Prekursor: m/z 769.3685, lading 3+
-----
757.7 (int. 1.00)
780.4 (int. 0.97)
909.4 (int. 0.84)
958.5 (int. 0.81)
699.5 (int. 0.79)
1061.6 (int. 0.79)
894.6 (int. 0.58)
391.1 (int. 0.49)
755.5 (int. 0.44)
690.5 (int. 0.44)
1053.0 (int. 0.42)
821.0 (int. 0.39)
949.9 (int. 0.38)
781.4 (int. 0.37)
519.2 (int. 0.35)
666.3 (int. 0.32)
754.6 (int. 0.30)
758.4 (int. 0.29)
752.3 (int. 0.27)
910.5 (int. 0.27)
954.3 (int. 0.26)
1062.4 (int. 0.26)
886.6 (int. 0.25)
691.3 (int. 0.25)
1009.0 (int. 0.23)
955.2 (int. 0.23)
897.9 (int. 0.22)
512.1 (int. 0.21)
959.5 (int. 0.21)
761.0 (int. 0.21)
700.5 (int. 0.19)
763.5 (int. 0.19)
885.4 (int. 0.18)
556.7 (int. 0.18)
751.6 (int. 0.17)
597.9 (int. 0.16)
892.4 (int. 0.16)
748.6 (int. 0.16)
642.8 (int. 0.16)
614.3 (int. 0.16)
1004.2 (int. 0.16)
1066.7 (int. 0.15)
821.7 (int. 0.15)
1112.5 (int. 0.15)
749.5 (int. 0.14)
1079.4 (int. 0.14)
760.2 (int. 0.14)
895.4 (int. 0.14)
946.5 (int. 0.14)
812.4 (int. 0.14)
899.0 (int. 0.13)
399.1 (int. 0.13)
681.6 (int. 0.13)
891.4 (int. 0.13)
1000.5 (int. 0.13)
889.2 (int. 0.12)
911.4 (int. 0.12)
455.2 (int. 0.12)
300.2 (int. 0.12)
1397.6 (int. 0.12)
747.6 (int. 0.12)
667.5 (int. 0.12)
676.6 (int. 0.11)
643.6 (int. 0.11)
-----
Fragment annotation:
y3 +TDR	391.1
y4 +Q	519.2
y5 +F	666.3
y6 +N	780.4
y7 +E	909.4
y7^2	455.2
y9 +GL	1079.4
y10^2 +D	597.9
y15^2	897.9
y16^2 +I	954.3
y17^2 +V	1004.2
y18^2 +D	1061.6
b3 +AID	300.2
b4 +V	399.1
b10	1112.5
b10^2	556.7
b11^2 +D	614.3
b12^2 +G	642.8
b13 +L	1397.6
b13^2	699.5
b15^2 +EN	821.0
b16^2 +F	894.6
b17^2 +Q	958.5
b18^2 +T	1009.0
b19^2 +D	1066.7
y7-18	891.4
b13-18^2	690.5
b16-18^2	885.4
prec-18^3	763.5
y6 13C	781.4
y7 13C	910.5
Best match: AIDVINKDNEDGLENFQTDR
How sure: confident
Modifications: none
Formula: C96H152N28O38
Calculated monoisotopic mass: 2305.0822 Da
Measured neutral mass: 2305.084 Da

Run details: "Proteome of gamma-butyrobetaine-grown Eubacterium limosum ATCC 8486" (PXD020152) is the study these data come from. Species of origin: Eubacterium limosum. Conditions of this sample: strain: ATCC 8486; genome: CP019962.1; material: cells; treatment: gamma-butyrobetaine as growth substrate; dose: 50 mM; medium: defined anaerobic low salt medium. The peptides result from digestion with trypsin. The instrument was Orbitrap Fusion. Expect fragment mass errors of up to 0.5 m/z.